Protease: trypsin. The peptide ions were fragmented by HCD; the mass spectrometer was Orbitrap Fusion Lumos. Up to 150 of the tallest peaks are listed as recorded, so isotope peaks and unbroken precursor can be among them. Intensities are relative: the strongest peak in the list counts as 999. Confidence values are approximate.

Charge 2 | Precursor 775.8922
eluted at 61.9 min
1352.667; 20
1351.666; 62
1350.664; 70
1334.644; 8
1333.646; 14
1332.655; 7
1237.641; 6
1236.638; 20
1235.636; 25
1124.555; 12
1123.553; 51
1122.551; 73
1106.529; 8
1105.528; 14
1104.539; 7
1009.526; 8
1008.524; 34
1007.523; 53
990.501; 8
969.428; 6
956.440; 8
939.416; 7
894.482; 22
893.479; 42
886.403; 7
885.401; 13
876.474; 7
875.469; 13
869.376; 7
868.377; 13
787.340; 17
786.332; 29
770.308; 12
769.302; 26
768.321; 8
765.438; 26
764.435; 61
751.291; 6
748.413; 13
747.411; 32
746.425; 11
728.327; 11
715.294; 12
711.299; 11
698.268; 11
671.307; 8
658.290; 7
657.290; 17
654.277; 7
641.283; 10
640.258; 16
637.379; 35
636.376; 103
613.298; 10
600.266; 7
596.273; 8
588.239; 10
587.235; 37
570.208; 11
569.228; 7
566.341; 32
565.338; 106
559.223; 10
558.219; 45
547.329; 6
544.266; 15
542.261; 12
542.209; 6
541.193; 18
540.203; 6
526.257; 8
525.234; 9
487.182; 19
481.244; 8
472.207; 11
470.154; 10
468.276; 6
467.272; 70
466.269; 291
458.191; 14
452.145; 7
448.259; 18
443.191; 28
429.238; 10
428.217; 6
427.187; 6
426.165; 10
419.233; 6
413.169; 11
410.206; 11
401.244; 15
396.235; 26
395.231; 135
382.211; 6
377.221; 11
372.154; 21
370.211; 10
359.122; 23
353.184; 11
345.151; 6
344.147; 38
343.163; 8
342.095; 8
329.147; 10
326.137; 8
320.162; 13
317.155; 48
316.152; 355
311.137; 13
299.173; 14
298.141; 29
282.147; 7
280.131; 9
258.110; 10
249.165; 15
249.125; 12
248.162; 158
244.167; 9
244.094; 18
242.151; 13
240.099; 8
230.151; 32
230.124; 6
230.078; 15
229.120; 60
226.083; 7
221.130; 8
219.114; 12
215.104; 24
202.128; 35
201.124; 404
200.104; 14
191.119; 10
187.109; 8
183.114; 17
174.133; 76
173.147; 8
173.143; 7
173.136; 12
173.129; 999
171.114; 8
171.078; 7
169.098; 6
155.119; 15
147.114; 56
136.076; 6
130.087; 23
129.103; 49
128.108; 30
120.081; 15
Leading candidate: TVDLDNEQAVAFTK (confidence 0.99)
Theoretical neutral mass: 1549.7624 Da; Precursor error: +4.8 ppm; Intensity explained: 85%; Bond coverage: 12 of 13; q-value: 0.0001; Neutral mass: 1549.770 Da; Stretches of unproven order: T1-V2
Marked peaks: immonium F at 120.08; y1-H2O at 129.10; y1-NH3 at 130.09; y1 at 147.11; internal AV at 171.11; a2 at 173.13; b2-H2O at 183.11; internal VD-CO at 187.11; internal AF-CO at 191.12; internal QA at 200.10; b2 at 201.12; b2 M+1 at 202.13; internal VD at 215.10; internal AF at 219.11; internal FT-CO at 221.13; internal NE-H2O at 226.08; internal DL at 229.12; internal DN at 230.08; internal DL M+1 at 230.12; y2-H2O at 230.15; internal EQ-H2O at 240.10; internal AVA at 242.15; internal NE at 244.09; y2 at 248.16; internal FT at 249.13; y2 M+1 at 249.17; internal EQ at 258.11; b3-H2O at 298.14; internal QAV at 299.17; internal EQA-H2O at 311.14; b3 at 316.15; b3 M+1 at 317.16; internal AFT at 320.16; internal EQA at 329.15; internal LDN at 343.16; internal DLD at 344.15; internal DLD M+1 at 345.15; internal DNE at 359.12; internal QAVA at 370.21; internal NEQ at 372.15; y3-H2O at 377.22; y3 at 395.23; y3 M+1 at 396.24; a4 at 401.24; internal VAFT at 419.23; internal EQAV at 428.22; b4 at 429.24; internal NEQA at 443.19; y4-H2O at 448.26; internal DLDN at 458.19; y4 at 466.27; y4 M+1 at 467.27; y4 M+2 at 468.28; internal LDNE at 472.21; internal DNEQ at 487.18; b5-H2O at 526.26; b5 at 544.27; y5-H2O at 547.33; y5 at 565.34; y5 M+1 at 566.34; y6 at 636.38; y6 M+1 at 637.38; b6-NH3 at 641.28; y7-H2O at 746.43; y7-NH3 at 747.41; y7-NH3 M+1 at 748.41; y7 at 764.44; y7 M+1 at 765.44; y8-H2O at 875.47; y8-H2O M+1 at 876.47; y8 at 893.48; y8 M+1 at 894.48; b9-NH3 at 969.43; y9-NH3 at 990.50; y9 at 1007.52; y9 M+1 at 1008.52; y9 M+2 at 1009.53; y10-H2O at 1104.54; y10-NH3 at 1105.53; y10-NH3 M+1 at 1106.53; y10 at 1122.55; y10 M+1 at 1123.55; y10 M+2 at 1124.56; y11 at 1235.64; y11 M+1 at 1236.64; y11 M+2 at 1237.64; y12-H2O at 1332.66; y12-NH3 at 1333.65; y12-NH3 M+1 at 1334.64; y12 at 1350.66; y12 M+1 at 1351.67; y12 M+2 at 1352.67